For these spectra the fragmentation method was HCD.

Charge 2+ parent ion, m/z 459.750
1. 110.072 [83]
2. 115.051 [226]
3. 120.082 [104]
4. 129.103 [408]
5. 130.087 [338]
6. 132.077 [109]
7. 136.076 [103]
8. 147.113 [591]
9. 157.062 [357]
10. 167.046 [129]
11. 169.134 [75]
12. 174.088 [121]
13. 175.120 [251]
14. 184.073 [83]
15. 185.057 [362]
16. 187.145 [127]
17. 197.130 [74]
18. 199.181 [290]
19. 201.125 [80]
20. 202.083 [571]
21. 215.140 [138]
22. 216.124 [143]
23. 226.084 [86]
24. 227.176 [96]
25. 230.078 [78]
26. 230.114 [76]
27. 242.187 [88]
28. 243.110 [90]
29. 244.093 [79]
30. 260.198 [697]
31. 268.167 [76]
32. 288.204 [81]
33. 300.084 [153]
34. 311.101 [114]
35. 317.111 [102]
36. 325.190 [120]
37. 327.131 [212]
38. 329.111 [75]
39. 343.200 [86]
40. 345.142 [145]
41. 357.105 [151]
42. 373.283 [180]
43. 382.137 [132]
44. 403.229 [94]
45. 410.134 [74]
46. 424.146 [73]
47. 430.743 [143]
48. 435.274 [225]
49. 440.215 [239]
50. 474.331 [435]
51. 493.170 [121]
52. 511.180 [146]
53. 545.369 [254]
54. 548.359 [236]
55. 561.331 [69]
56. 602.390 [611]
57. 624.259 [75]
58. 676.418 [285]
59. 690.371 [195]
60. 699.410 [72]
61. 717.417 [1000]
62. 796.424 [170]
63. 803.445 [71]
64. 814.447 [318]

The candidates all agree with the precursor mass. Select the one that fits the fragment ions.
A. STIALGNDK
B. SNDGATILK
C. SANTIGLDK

Answer: B
How many b and y ions does each candidate match? 1 for A, 9 for B and 1 for C.

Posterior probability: 99%
Assignments: y1-H2O (129.103); y1-NH3 (130.087); y1 (147.113); a2 (174.088); b2-H2O (184.073); b2-NH3 (185.057); internal-TI-CO (187.145); internal-TI-H2O (197.130); internal-IL-CO (199.181); b2 (202.083); internal-TI (215.140); internal-IL (227.176); internal-ND (230.078); internal-GAT (230.114); y2-H2O (242.187); internal-DGA (244.093); y2 (260.198); b3-NH3 (300.084); b3 (317.111); internal-GATI (343.200); internal-DGAT (345.142); b4-NH3 (357.105); y3 (373.283); y4 (474.331); y5 (545.369); y6 (602.390); y7-H2O (699.410); y7 (717.417)